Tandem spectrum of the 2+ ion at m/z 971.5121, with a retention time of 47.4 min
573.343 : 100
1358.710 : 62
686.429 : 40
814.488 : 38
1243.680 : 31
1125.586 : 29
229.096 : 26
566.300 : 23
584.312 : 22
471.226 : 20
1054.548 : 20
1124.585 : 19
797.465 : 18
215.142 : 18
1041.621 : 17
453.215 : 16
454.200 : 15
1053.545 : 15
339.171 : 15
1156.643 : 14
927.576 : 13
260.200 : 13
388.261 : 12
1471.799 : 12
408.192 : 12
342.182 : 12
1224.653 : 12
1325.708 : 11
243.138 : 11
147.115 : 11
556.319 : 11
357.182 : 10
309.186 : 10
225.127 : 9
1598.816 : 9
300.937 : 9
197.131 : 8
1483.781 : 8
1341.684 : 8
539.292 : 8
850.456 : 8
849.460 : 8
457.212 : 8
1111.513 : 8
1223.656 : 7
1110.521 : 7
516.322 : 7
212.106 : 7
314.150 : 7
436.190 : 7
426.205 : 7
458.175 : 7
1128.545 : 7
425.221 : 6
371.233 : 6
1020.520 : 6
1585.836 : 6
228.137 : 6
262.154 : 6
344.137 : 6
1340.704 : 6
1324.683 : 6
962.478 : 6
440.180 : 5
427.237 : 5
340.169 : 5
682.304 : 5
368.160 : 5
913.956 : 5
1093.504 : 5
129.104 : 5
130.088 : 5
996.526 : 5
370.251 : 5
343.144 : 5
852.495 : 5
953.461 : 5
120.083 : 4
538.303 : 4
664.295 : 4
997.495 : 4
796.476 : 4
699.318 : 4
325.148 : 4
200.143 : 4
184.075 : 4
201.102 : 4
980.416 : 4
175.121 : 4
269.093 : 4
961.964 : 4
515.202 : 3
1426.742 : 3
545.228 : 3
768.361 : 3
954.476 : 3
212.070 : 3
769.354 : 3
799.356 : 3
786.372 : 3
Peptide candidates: {"EINNLDSDNIQIGQQLK": "99%"}
Elemental formula: C81H136N24O31; Share of listed intensity explained: 65%; Bond coverage: 15 of 16; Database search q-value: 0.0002; From protein: Endopeptidase p60 (CNY62_03815, A0A1D2L2U8); Protein's organism: Brochothrix thermosphacta; Precursor neutral mass: 1941.010 Da; Order not fixed by the main ion series: E1-I2
Explained peaks: y1-H2O at 129.104; y1-NH3 at 130.088; y1 at 147.115; internal IN-CO at 200.143; internal NN-CO at 201.102; a2 at 215.142; b2-H2O at 225.127; internal IN at 228.137; internal NN at 229.096; b2 at 243.138; y2 at 260.200; internal GQQ at 314.150; b3-H2O at 339.171; internal INN at 342.182; b3 at 357.182; y3-H2O at 370.251; y3-NH3 at 371.233; y3 at 388.261; internal QIGQ at 427.237; b4-H2O at 453.215; b4-NH3 at 454.200; internal NNLD at 457.212; b4 at 471.226; y4 at 516.322; y5-NH3 at 556.319; b5-H2O at 566.300; y5 at 573.343; b5 at 584.312; y6 at 686.429; b7-H2O at 768.361; b7-NH3 at 769.354; b7 at 786.372; y7-NH3 at 797.465; y7 at 814.488; y8 at 927.576; y9 at 1041.621; b10-H2O at 1110.521; b10-NH3 at 1111.513; y10 at 1156.643; y11 at 1243.680; y12-H2O at 1340.704; y12-NH3 at 1341.684; y12 at 1358.710; y13 at 1471.799; y14 at 1585.836

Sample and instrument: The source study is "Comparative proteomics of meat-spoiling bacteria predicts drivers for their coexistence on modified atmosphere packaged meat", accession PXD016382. Conditions of this sample: material: bacterial cells; medium: meat simulation medium; time: exponential growth phase. Cleavage enzyme: trypsin. Peptides were fragmented with HCD and the spectra were recorded on Q Exactive HF-X.